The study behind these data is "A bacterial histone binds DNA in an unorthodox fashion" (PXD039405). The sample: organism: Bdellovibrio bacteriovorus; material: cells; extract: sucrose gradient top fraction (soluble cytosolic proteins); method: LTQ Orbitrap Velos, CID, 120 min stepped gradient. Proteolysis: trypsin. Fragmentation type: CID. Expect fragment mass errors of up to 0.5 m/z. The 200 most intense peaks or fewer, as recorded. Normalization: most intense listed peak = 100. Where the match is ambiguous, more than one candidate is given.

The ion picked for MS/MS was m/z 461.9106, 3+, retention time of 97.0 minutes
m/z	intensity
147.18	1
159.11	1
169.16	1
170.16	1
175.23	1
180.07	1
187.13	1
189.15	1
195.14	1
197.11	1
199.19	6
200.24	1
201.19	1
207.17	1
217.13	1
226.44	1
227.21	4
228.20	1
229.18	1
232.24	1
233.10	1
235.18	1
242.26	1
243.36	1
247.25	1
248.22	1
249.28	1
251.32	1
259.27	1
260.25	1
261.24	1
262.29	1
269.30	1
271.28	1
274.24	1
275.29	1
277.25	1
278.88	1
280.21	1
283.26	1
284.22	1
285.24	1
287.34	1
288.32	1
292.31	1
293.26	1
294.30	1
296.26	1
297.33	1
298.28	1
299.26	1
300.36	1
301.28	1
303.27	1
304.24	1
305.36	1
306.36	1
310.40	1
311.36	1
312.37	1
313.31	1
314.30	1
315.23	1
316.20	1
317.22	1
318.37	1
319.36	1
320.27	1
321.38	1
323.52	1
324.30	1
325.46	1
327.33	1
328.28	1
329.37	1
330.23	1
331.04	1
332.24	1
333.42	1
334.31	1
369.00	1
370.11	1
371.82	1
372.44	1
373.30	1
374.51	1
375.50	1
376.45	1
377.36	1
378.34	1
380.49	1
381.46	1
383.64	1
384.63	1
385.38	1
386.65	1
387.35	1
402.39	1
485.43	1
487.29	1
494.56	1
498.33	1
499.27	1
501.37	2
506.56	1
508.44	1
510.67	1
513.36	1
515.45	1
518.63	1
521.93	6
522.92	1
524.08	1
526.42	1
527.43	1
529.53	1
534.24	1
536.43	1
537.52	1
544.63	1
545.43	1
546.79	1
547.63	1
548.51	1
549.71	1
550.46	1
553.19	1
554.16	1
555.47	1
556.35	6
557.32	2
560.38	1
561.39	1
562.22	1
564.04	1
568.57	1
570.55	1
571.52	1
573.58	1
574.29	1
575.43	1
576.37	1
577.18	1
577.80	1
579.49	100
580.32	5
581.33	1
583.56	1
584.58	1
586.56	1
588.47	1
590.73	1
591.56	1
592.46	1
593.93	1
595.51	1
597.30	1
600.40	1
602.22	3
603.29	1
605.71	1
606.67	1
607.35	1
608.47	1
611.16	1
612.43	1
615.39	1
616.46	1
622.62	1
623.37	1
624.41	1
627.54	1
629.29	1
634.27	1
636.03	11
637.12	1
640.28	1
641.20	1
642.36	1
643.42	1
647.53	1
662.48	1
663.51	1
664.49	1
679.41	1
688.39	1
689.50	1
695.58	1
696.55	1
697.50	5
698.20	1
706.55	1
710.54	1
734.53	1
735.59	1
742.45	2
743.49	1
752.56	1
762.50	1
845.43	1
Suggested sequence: LIDYHWPGNIR, confident
Modified residues: none
Calculated mass: 1382.7095 Da
Backbone bonds with an ion: 4 of 10
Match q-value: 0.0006
From protein: NtrC family transcriptional regulator (B9G79_09635, A0A1Z3N8Q0)
Species: Bdellovibrio bacteriovorus
Neutral mass: 1382.710 Da
Order not shown by the fragments: Y4-W6, P7-R11
Assignments:
579.49 → y9++
636.03 → y10++
199.19 → a2
556.35 → y5
521.93 → y8++
227.21 → b2
557.32 → y5 13C